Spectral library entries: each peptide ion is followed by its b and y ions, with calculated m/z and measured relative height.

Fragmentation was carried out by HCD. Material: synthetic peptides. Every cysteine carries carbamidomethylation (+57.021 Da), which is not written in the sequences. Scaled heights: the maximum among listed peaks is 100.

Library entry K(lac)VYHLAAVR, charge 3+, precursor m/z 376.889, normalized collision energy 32
175.119 (82)[y1]  265.176 (10)[y5^2]  274.187 (10)[y2]  300.192 (14)[b2]  300.661 (13)[b4^2]
333.706 (90)[y6^2]  345.224 (35)[y3]  357.203 (4)[b5^2]  392.721 (1)[b6^2]  415.238 (39)[y7^2]
416.262 (100)[y4]  428.240 (3)[b7^2]  463.255 (7)[b3]  464.772 (11)[y8^2]  477.774 (2)[b8^2]
529.346 (70)[y5]  600.314 (33)[b4]  666.405 (17)[y6]  713.398 (2)[b5]  784.435 (1)[b6]
829.468 (1)[y7]

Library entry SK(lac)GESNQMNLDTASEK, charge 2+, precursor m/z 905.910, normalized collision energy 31
147.113 (57)[y1]  276.155 (11)[y2]  288.155 (100)[b2]  345.177 (65)[b3]  363.187 (48)[y3]
434.225 (27)[y4]  474.219 (32)[b4]  535.272 (51)[y5]  650.299 (73)[y6]  669.304 (15)[y12^2]
675.294 (19)[b6]  763.383 (46)[y7]  803.353 (9)[b7]  877.426 (41)[y8]  934.393 (7)[b8]
1008.467 (31)[y9]  1136.525 (10)[y10]  1161.521 (1)[b10]  1250.568 (31)[y11]  1337.600 (28)[y12]
1448.632 (3)[b13]  1466.643 (14)[y13]  1523.664 (51)[y14]

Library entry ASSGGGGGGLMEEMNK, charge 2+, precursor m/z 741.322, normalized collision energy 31
147.113 (47)[y1]  159.076 (54)[b2]  261.156 (90)[y2]  303.130 (7)[b4]  360.151 (12)[b5]
392.196 (68)[y3]  417.173 (5)[b6]  474.194 (6)[b7]  476.217 (1)[y8^2]  504.728 (2)[y9^2]
521.239 (74)[y4]  531.216 (4)[b8]  533.239 (3)[y10^2]  561.750 (5)[y11^2]  588.237 (6)[b9]
590.260 (4)[y12^2]  618.771 (12)[y13^2]  650.281 (77)[y5]  662.287 (7)[y14^2]  701.321 (7)[b10]
705.803 (3)[y15^2]  781.322 (100)[y6]  832.362 (3)[b11]  894.406 (24)[y7]  951.427 (42)[y8]
961.404 (3)[b12]  1008.449 (52)[y9]  1065.470 (61)[y10]  1090.447 (4)[b13]  1122.492 (61)[y11]
1179.513 (50)[y12]  1221.487 (1)[b14]  1236.535 (50)[y13]  1323.567 (22)[y14]  1335.530 (1)[b15]
1410.599 (1)[y15]

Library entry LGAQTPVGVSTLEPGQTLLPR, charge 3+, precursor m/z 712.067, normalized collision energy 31
171.113 (9)[b2]  175.119 (46)[y1]  242.150 (8)[b3]  272.172 (32)[y2]  370.208 (7)[b4]
385.256 (10)[y3]  441.264 (48)[y8^2]  498.340 (13)[y4]  568.309 (6)[b6]  599.388 (16)[y5]
612.851 (1)[y11^2]  667.377 (5)[b7]  724.399 (12)[b8]  727.446 (7)[y6]  784.468 (34)[y7]
823.467 (16)[b9]  881.520 (100)[y8]  910.499 (1)[b10]  982.544 (3)[y19^2]  1010.563 (12)[y9]
1011.547 (11)[b11]  1123.647 (5)[y10]  1124.631 (7)[b12]  1224.695 (12)[y11]  1253.674 (4)[b13]
1311.727 (3)[y12]  1407.748 (1)[b15]

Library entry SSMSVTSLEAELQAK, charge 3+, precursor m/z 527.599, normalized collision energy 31
147.113 (15)[y1]  175.071 (30)[b2]  218.150 (34)[y2]  294.671 (1)[y5^2]  306.112 (9)[b3]
346.208 (22)[y3]  393.144 (9)[b4]  451.253 (1)[y8^2]  459.293 (59)[y4]  492.212 (7)[b5]
588.335 (45)[y5]  593.260 (3)[b6]  594.827 (1)[y11^2]  659.372 (100)[y6]  680.292 (4)[b7]
703.863 (1)[y13^2]  747.379 (1)[y14^2]  788.415 (83)[y7]  793.376 (1)[b8]  901.499 (14)[y8]
922.419 (1)[b9]  988.531 (12)[y9]  993.456 (1)[b10]  1089.579 (9)[y10]  1122.498 (1)[b11]
1275.679 (1)[y12]

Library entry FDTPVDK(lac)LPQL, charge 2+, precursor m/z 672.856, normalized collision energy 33
132.102 (4)[y1]  260.160 (14)[y2]  263.103 (34)[b2]  357.213 (100)[y3]  364.150 (10)[b3]
438.211 (1)[b7^2]  461.203 (3)[b4]  470.297 (11)[y4]  560.271 (5)[b5]  675.298 (4)[b6]
875.415 (10)[b7]  981.562 (2)[y8]  988.499 (11)[b8]

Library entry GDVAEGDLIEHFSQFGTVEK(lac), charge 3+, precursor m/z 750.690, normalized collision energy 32
110.071 (38)[y1^2]  173.056 (33)[b2]  219.134 (4)[y1]  224.126 (2)[y3^2]  272.124 (100)[b3]
303.161 (1)[y5^2]  343.161 (21)[b4]  348.177 (20)[y2]  447.245 (9)[y3]  472.204 (12)[b5]
484.240 (8)[y8^2]  548.293 (7)[y4]  605.314 (20)[y5]  626.304 (11)[y10^2]  690.825 (7)[y11^2]
752.383 (16)[y6]  757.336 (1)[b8]  803.909 (3)[y13^2]  851.889 (4)[b16^2]  861.423 (32)[y14^2]
870.420 (2)[b9]  889.933 (51)[y15^2]  954.455 (36)[y16^2]  967.473 (11)[y8]  989.973 (63)[y17^2]
1016.468 (2)[b19^2]  1114.542 (28)[y9]  1136.522 (1)[b11]  1251.600 (15)[y10]  1380.643 (18)[y11]
1493.727 (1)[y12]

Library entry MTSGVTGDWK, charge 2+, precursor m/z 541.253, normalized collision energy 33
147.113 (34)[y1]  233.095 (22)[b2]  303.648 (1)[y5^2]  333.192 (57)[y2]  353.182 (2)[y6^2]
377.149 (3)[b4]  425.209 (2)[y8^2]  448.219 (10)[y3]  475.733 (1)[y9^2]  476.217 (1)[b5]
505.241 (18)[y4]  606.288 (50)[y5]  705.357 (9)[y6]  762.378 (31)[y7]  849.410 (100)[y8]
950.458 (40)[y9]